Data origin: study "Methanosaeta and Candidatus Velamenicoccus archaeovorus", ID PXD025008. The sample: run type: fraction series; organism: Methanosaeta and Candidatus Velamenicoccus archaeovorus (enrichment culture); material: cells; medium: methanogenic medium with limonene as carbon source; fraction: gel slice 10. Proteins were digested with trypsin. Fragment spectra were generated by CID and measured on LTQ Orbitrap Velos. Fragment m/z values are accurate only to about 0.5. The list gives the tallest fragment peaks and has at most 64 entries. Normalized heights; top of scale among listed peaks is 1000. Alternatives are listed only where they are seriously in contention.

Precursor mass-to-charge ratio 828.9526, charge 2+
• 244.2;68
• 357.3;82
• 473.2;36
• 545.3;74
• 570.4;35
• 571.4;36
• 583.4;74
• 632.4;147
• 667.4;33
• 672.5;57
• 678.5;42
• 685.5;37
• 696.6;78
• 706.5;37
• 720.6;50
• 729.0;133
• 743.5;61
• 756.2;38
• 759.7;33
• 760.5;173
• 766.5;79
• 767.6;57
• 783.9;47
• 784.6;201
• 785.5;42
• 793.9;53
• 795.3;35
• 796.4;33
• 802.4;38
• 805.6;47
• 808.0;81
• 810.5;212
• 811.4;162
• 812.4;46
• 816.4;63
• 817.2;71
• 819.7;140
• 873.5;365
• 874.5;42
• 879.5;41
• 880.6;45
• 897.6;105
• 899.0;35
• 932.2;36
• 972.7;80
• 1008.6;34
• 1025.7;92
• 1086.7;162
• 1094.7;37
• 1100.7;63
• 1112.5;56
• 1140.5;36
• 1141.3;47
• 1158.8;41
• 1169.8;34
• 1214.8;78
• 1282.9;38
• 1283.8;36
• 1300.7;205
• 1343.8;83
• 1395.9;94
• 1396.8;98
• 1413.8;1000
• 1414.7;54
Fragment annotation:
y(2): 244.2
y(3): 357.3
y(5): 545.3
y(6): 632.4
y(7): 760.5
y(8): 873.5
y(9): 972.7
y(10): 1086.7
y(11): 1214.8
y(12): 1343.8
y(12)(2+): 672.5
y(13)(2+): 729.0
b(5): 571.4
b(6): 685.5
b(7): 784.6
b(8): 897.6
b(9): 1025.7
b(10): 1112.5
b(11): 1169.8
b(12): 1300.7
b(13): 1413.8
y(7)-NH3: 743.5
b(6)-H2O: 667.4
b(7)-H2O: 766.5
b(8)-H2O: 879.5
b(8)-NH3: 880.6
b(9)-NH3: 1008.6
b(10)-H2O: 1094.7
b(12)-H2O: 1282.9
b(13)-H2O: 1395.9
b(13)-NH3: 1396.8
precursor-H2O(2+): 819.7
y(8) iso1: 874.5
b(13) iso1: 1414.7
Potential peptides: {"SLIEQNVIQSGMIPK": "near certain"}
Modifications: none | Formula: C72H125N19O23S | Precursor error: -0.6 ppm | Bonds covered: 12 of 14 | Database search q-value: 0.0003 | Order not shown by the fragments: S1-L2, P14-K15